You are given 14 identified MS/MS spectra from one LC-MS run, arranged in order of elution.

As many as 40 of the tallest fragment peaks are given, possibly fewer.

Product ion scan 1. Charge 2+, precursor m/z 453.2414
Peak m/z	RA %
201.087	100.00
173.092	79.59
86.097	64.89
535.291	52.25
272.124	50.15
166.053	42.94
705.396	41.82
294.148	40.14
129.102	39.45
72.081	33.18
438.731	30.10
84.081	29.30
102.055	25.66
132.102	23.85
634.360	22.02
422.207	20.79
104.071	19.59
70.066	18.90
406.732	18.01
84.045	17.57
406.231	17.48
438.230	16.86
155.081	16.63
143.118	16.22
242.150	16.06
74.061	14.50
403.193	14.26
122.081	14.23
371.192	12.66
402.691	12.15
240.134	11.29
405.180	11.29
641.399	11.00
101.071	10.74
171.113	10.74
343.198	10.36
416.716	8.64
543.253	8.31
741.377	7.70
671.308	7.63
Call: AEAVLQKM[Oxidation]
Confidence: almost certain, 99%
Alternatives: -
Ion assignments: 166.05 = y(1) +M[Oxidation] | 294.15 = y(2) +K | 422.21 = y(3) +Q | 535.29 = y(4) +L | 634.36 = y(5) +V | 705.40 = y(6) +A | 201.09 = b(2) +AE | 272.12 = b(3) +A | 371.19 = b(4) +V | 405.18 = y(3)-NH3 | 641.40 = y(6)-CH4SO | 173.09 = a(2) | 343.20 = a(4) | 143.12 = int(AV-CO) | 171.11 = int(AV) | 242.15 = int(LQ) | 72.08 = imm(V) | 84.05 = imm(E-H2O) | 84.08 = imm(K-NH3) | 86.10 = imm(L/I) | 101.07 = imm(Q) | 102.06 = imm(E)

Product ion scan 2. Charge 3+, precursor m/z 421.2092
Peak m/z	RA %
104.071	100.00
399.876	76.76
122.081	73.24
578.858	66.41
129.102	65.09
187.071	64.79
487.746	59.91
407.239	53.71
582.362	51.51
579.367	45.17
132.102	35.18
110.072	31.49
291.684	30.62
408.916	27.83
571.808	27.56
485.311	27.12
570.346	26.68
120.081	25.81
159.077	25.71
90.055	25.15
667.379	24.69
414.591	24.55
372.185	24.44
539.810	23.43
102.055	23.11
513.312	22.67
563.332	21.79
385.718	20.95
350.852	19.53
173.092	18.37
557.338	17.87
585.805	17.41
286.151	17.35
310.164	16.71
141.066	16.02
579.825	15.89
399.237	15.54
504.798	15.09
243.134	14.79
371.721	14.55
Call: REM[Oxidation]EHLRQF
Confidence: highly likely, 90%
Alternatives: -
Ion assignments: 563.33 = y(4) | 286.15 = b(2) +RE | 399.88 = prec-CH4SO+++ | 102.06 = imm(E) | 110.07 = imm(H) | 120.08 = imm(F)

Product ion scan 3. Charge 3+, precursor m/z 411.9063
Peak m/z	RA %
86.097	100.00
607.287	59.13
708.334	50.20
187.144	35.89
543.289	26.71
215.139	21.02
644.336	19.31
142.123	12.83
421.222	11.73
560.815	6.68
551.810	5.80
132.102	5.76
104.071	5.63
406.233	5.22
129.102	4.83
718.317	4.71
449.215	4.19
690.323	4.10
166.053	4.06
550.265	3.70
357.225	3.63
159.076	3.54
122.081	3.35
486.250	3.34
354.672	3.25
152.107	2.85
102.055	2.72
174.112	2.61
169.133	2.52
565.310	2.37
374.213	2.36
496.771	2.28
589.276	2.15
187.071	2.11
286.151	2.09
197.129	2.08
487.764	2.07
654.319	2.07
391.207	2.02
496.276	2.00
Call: REYLQRQKL
Confidence: highly likely, 90%
Alternatives: -
Ion assignments: 132.10 = y(1) +L | 286.15 = b(2) +RE | 449.22 = b(3) +Y | 487.76 = b(7)++ | 551.81 = b(8)++ +K | 421.22 = a(3) | 406.23 = prec-NH3+++ | 86.10 = imm(L/I) | 102.06 = imm(E)

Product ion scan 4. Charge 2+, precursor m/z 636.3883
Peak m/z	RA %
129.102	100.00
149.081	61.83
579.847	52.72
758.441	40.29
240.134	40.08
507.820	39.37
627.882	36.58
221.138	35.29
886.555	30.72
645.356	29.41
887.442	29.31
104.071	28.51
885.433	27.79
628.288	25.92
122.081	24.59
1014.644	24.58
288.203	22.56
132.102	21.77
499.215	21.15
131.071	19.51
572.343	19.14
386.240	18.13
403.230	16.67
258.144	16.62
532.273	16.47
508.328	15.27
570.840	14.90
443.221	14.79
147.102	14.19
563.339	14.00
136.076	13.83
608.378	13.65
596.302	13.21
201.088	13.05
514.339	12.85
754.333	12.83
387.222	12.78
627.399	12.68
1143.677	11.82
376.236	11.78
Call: KEKKLLEDRI
Confidence: almost certain, 99%
Alternatives: -
Ion assignments: 132.10 = y(1) +I | 288.20 = y(2) +R | 403.23 = y(3) +D | 532.27 = y(4) +E | 645.36 = y(5) +L | 758.44 = y(6) +L | 507.82 = y(8)++ +KK | 1143.68 = y(9) +E | 572.34 = y(9)++ | 258.14 = b(2) +KE | 386.24 = b(3) +K | 514.34 = b(4) +K | 570.84 = b(9)++ | 563.34 = y(9)-H2O++ | 240.13 = b(2)-H2O

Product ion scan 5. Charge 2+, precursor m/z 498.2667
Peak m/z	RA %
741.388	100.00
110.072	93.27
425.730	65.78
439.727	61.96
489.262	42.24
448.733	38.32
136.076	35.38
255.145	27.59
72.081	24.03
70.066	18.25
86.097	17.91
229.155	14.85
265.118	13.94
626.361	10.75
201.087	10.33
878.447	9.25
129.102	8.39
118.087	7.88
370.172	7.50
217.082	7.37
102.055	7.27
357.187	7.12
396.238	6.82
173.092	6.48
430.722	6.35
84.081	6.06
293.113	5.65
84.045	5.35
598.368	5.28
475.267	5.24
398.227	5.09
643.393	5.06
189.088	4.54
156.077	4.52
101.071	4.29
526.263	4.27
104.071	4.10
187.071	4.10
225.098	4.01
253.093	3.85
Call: AERIGVDHV
Confidence: almost certain, 99%
Alternatives: -
Ion assignments: 118.09 = y(1) +V | 255.15 = y(2) +H | 370.17 = y(3) +D | 526.26 = y(5) +GV | 398.23 = y(7)++ +RI | 201.09 = b(2) +AE | 357.19 = b(3) +R | 626.36 = b(6) +IGV | 741.39 = b(7) +D | 878.45 = b(8) +H | 439.73 = b(8)++ | 430.72 = b(8)-H2O++ | 173.09 = a(2) | 598.37 = a(6) | 489.26 = prec-H2O++ | 225.10 = int(DH-CO) | 253.09 = int(DH) | 72.08 = imm(V) | 84.05 = imm(E-H2O) | 86.10 = imm(L/I) | 102.06 = imm(E) | 110.07 = imm(H)

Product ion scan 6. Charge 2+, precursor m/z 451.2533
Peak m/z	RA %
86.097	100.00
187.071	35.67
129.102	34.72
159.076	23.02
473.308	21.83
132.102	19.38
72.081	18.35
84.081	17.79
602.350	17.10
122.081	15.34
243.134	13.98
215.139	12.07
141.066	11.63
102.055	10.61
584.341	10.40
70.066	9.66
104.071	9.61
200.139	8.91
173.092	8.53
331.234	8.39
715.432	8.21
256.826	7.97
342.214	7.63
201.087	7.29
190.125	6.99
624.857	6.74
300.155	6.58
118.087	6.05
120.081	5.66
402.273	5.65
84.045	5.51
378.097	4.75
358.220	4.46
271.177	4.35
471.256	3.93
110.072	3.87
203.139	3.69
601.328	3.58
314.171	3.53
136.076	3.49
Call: GELEAAKAL
Confidence: almost certain, 99%
Alternatives: -
Ion assignments: 132.10 = y(1) +L | 203.14 = y(2) +A | 331.23 = y(3) +K | 402.27 = y(4) +A | 473.31 = y(5) +A | 602.35 = y(6) +E | 715.43 = y(7) +L | 358.22 = y(7)++ | 187.07 = b(2) +GE | 300.16 = b(3) +L | 584.34 = y(6)-H2O | 159.08 = a(2) | 173.09 = int(EA-CO) | 200.14 = int(AK) | 201.09 = int(EA) | 215.14 = int(EL-CO) | 243.13 = int(EL) | 271.18 = int(AAK) | 314.17 = int(LEA) | 342.21 = int(AAKA) | 84.05 = imm(E-H2O) | 84.08 = imm(K-NH3) | 86.10 = imm(L/I) | 102.06 = imm(E)

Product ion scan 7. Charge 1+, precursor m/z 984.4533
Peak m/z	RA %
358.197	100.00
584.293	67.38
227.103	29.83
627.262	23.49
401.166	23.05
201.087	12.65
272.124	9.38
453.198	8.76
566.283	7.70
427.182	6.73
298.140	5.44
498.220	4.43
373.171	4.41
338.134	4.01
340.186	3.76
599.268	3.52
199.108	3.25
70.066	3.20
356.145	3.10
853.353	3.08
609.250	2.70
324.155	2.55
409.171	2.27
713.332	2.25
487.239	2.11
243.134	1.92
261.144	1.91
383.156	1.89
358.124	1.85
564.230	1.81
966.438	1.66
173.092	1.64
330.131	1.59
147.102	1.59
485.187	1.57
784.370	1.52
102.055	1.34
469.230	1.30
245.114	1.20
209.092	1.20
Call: AEAEPEPEL
Confidence: almost certain, 99%
Alternatives: -
Ion assignments: 261.14 = y(2) +EL | 358.20 = y(3) +P | 487.24 = y(4) +E | 584.29 = y(5) +P | 713.33 = y(6) +E | 784.37 = y(7) +A | 201.09 = b(2) +AE | 272.12 = b(3) +A | 401.17 = b(4) +E | 498.22 = b(5) +P | 627.26 = b(6) +E | 853.35 = b(8) +PE | 243.13 = y(2)-H2O | 340.19 = y(3)-H2O | 469.23 = y(4)-H2O | 566.28 = y(5)-H2O | 383.16 = b(4)-H2O | 609.25 = b(6)-H2O | 173.09 = a(2) | 373.17 = a(4) | 599.27 = a(6) | 966.44 = prec-H2O | 199.11 = int(EP-CO) | 209.09 = int(EP-H2O) | 227.10 = int(EP) | 298.14 = int(AEP) | 324.16 = int(PEP) | 330.13 = int(EAE) | 338.13 = int(EPE-H2O) | 356.15 = int(EPE) | 427.18 = int(EAEP) | 453.20 = int(EPEP) | 70.07 = imm(P) | 102.06 = imm(E)

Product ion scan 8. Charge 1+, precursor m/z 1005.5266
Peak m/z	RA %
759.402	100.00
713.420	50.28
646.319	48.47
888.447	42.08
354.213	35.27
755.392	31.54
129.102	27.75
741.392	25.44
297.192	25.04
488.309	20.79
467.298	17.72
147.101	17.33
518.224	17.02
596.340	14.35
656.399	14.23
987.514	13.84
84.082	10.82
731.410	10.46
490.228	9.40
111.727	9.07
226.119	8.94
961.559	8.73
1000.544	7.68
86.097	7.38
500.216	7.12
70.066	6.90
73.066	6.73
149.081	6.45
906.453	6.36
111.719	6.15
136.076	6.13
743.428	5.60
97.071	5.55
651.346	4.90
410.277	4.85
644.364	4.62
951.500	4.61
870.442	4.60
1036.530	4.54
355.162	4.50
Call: YEGPAKIEV
Confidence: almost certain, 99%
Alternatives: -
Ion assignments: 488.31 = y(4) | 656.40 = y(6) +PA | 713.42 = y(7) +G | 518.22 = b(5) | 646.32 = b(6) +K | 759.40 = b(7) +I | 888.45 = b(8) +E | 500.22 = b(5)-H2O | 741.39 = b(7)-H2O | 870.44 = b(8)-H2O | 490.23 = a(5) | 731.41 = a(7) | 987.51 = prec-H2O | 226.12 = int(GPA) | 297.19 = int(PAK) | 354.21 = int(GPAK) | 355.16 = int(EGPA) | 410.28 = int(PAKI) | 70.07 = imm(P) | 84.08 = imm(K-NH3) | 86.10 = imm(L/I) | 136.08 = imm(Y)

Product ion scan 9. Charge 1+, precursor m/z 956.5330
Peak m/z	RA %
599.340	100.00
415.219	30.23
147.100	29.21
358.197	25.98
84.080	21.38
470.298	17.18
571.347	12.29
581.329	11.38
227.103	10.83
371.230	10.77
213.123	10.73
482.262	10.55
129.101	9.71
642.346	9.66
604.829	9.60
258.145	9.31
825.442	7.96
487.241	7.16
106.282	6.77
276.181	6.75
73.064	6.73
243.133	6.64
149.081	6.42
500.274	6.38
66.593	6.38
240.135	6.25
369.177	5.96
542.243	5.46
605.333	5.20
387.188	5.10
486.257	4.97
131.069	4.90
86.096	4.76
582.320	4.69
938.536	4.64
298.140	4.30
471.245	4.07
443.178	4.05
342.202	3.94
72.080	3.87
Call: KEIVEPEL
Confidence: almost certain, 99%
Alternatives: -
Ion assignments: 358.20 = y(3) +PEL | 487.24 = y(4) +E | 258.15 = b(2) +KE | 371.23 = b(3) +I | 470.30 = b(4) +V | 599.34 = b(5) +E | 825.44 = b(7) +PE | 243.13 = y(2)-H2O | 581.33 = b(5)-H2O | 582.32 = b(5)-NH3 | 571.35 = a(5) | 227.10 = int(EP) | 342.20 = int(EIV) | 471.25 = int(EIVE) | 72.08 = imm(V) | 84.08 = imm(K-NH3) | 86.10 = imm(L/I)

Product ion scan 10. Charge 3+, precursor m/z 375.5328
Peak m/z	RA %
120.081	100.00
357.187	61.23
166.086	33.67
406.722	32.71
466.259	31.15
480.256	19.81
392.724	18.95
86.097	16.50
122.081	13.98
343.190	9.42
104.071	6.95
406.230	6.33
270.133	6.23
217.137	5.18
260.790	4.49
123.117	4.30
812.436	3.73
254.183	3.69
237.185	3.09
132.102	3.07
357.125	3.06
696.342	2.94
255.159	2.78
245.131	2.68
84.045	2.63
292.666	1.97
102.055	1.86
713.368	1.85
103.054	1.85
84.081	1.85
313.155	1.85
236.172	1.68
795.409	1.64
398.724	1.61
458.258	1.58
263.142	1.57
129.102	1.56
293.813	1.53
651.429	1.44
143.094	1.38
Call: RERAAEVFF
Confidence: almost certain, 99%
Alternatives: -
Ion assignments: 166.09 = y(1) +F | 313.16 = y(2) +F | 292.67 = b(5)++ | 713.37 = b(6) +E | 357.19 = b(6)++ | 812.44 = b(7) +V | 406.72 = b(7)++ | 480.26 = b(8)++ +F | 696.34 = b(6)-NH3 | 795.41 = b(7)-NH3 | 84.05 = imm(E-H2O) | 102.06 = imm(E) | 120.08 = imm(F)

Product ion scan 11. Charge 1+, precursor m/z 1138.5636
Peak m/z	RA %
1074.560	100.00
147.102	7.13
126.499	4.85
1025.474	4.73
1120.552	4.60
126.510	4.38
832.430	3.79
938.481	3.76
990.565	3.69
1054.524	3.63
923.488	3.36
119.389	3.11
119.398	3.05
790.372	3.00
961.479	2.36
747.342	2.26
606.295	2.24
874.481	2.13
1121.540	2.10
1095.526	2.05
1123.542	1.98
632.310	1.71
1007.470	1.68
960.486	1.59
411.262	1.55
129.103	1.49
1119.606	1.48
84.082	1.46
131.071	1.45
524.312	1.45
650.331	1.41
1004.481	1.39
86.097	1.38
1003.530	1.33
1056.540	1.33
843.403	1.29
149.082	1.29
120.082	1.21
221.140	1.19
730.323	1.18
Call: AEFQRDIM[Oxidation]L
Confidence: highly likely, 90%
Alternatives: -
Ion assignments: 938.48 = y(7) | 632.31 = b(5) | 747.34 = b(6) +D | 1007.47 = b(8) +IM[Oxidation] | 874.48 = y(7)-CH4SO | 730.32 = b(6)-NH3 | 843.40 = b(7)-NH3 | 1074.56 = prec-CH4SO | 1120.55 = prec-H2O | 1121.54 = prec-NH3 | 86.10 = imm(L/I) | 120.08 = imm(F)

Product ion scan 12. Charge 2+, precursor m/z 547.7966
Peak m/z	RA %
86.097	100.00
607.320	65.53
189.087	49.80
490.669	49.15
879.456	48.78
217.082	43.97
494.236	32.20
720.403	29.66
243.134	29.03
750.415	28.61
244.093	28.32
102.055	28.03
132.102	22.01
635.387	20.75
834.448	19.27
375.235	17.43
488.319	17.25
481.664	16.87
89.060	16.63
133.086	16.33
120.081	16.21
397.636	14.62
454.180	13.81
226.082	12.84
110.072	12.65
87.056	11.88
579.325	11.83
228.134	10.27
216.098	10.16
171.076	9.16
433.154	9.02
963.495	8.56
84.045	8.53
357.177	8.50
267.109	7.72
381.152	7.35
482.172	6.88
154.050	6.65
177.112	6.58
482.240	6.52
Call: HENLLINEL
Confidence: almost certain, 99%
Alternatives: -
Ion assignments: 132.10 = y(1) +L | 267.11 = b(2) +HE | 381.15 = b(3) +N | 494.24 = b(4) +L | 607.32 = b(5) +L | 720.40 = b(6) +I | 834.45 = b(7) +N | 963.50 = b(8) +E | 243.13 = y(2)-H2O | 357.18 = y(3)-H2O | 579.33 = a(5) | 84.05 = imm(E-H2O) | 86.10 = imm(L/I) | 87.06 = imm(N) | 102.06 = imm(E) | 110.07 = imm(H)

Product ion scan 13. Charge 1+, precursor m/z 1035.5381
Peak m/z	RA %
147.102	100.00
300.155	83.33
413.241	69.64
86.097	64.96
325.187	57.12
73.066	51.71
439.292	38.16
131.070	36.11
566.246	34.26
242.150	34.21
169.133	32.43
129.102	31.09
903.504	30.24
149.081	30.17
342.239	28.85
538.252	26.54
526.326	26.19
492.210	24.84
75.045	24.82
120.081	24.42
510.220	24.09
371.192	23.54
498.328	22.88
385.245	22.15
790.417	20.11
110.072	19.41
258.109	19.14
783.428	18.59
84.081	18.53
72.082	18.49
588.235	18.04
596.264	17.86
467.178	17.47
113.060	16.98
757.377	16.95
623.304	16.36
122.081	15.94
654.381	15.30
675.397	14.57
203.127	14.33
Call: GELILQESF
Confidence: almost certain, 98%
Alternatives: -
Ion assignments: 510.22 = y(4) | 623.30 = y(5) +L | 300.16 = b(3) +GEL | 413.24 = b(4) +I | 526.33 = b(5) +L | 654.38 = b(6) +Q | 783.43 = b(7) +E | 492.21 = y(4)-H2O | 385.25 = a(4) | 498.33 = a(5) | 371.19 = int(LQE) | 86.10 = imm(L/I) | 120.08 = imm(F)

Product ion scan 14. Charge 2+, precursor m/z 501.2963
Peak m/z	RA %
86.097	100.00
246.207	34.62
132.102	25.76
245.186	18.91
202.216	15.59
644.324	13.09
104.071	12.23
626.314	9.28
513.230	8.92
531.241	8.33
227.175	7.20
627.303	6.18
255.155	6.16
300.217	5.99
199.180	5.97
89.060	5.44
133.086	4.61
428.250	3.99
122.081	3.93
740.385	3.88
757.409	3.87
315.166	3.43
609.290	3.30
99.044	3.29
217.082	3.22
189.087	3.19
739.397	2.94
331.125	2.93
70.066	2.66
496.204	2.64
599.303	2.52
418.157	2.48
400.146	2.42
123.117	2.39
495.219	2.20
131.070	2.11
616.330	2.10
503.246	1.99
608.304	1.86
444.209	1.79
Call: SENSLIILL
Confidence: almost certain, 99%
Alternatives: -
Ion assignments: 132.10 = y(1) +L | 245.19 = y(2) +L | 217.08 = b(2) +SE | 331.13 = b(3) +N | 418.16 = b(4) +S | 531.24 = b(5) +L | 644.32 = b(6) +I | 757.41 = b(7) +I | 227.18 = y(2)-H2O | 400.15 = b(4)-H2O | 513.23 = b(5)-H2O | 626.31 = b(6)-H2O | 627.30 = b(6)-NH3 | 739.40 = b(7)-H2O | 740.39 = b(7)-NH3 | 189.09 = a(2) | 503.25 = a(5) | 616.33 = a(6) | 315.17 = int(NSL) | 428.25 = int(NSLI) | 444.21 = int(ENSL) | 86.10 = imm(L/I)

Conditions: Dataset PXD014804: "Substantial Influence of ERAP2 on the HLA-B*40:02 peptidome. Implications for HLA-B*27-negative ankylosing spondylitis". This sample is of Homo sapiens origin. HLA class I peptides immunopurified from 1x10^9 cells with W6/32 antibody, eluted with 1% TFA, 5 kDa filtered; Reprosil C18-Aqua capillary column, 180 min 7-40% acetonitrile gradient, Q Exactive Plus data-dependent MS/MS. Sample conditions: strain: HMy2.C1R transfected with HLA-B*40:02; material: B lymphoblastoid cells; extract: HLA class I-bound peptides (W6/32 immunoaffinity, acid elution). No digest: the peptides were measured without adding a protease. The data were collected using HCD fragmentation.